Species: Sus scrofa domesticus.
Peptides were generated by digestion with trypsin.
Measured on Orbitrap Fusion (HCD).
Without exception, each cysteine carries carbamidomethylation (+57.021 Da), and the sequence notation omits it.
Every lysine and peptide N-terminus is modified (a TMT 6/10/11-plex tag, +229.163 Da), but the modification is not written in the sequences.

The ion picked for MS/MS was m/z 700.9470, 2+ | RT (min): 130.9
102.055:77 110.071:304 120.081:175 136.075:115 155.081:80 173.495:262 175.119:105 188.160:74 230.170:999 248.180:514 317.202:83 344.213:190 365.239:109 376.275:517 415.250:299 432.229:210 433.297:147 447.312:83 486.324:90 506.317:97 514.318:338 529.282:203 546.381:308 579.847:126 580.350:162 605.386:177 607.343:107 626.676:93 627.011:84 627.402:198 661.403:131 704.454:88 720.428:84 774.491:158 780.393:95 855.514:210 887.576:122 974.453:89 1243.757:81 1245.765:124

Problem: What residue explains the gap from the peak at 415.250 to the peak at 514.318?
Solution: That is a gap of 99.068, so it matches valine (V) (residue mass 99.068).

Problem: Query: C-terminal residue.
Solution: Lysine, i.e. K.

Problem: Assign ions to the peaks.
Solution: 376.275 is y1, 433.297 is y2, 546.381 is y3, 661.403 is y4, 774.491 is y5, 887.576 is y6, 344.213 is b1, 415.250 is b2, 514.318 is b3, 627.402 is b4, 855.514 is b6, 486.324 is a3, 230.170 is intact tag

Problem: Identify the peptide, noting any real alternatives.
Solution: NAVILDLGK
Confidence: 99%
Also possible: none found

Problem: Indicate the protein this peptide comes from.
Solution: Myopalladin (MYPN, A0A8D0W447), residues 881 to 889; it is shared, with other genes numbering 1.

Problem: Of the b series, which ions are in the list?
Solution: b1, b2, b3, b4 and b6.

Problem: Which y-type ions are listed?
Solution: y1, y2, y3, y4, y5 and y6.

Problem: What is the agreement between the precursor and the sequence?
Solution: A theoretical m/z of 700.9475 puts the error at -0.7 ppm.